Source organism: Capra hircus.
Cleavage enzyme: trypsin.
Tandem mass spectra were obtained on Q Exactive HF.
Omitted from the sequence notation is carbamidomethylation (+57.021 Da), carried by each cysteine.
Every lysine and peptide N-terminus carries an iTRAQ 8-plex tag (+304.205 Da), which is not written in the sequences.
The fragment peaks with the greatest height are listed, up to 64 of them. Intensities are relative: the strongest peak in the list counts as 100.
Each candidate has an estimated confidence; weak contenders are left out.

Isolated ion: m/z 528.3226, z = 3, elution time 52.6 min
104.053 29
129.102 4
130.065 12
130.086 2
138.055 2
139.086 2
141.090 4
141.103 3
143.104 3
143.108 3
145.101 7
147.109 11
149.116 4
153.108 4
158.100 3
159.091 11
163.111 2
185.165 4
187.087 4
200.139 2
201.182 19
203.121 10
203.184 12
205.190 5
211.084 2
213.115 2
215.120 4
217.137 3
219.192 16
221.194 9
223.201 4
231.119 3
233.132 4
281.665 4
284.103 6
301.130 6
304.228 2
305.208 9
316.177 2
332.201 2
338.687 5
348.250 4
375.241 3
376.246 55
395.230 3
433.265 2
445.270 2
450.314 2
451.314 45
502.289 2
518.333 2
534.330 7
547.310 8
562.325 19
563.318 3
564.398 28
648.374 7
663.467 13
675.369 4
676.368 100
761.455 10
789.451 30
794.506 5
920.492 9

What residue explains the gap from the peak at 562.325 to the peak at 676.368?
The two peaks differ by 114.043; this matches asparagine (N), residue mass 114.043.

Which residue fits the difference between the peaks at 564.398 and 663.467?
Gap: 99.069 | Match: valine (V) | Residue mass: 99.068

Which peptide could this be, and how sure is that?
- AWNIMVLK: 99%

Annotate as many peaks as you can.
imm M: 104.053
imm W: 159.091
int. WN: 301.130
tag ion: 305.208
a1: 348.250
b1: 376.246
y1: 451.314
a2: 534.330
b2: 562.325
y2: 564.398
a3: 648.374
y3: 663.467
b3: 676.368
a4: 761.455
b4: 789.451
y4: 794.506
b5: 920.492

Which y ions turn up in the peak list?
y1, y2, y3 and y4.

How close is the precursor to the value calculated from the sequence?
A theoretical m/z of 528.3248 puts the error at -4.2 ppm.

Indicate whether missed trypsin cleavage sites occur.
None present.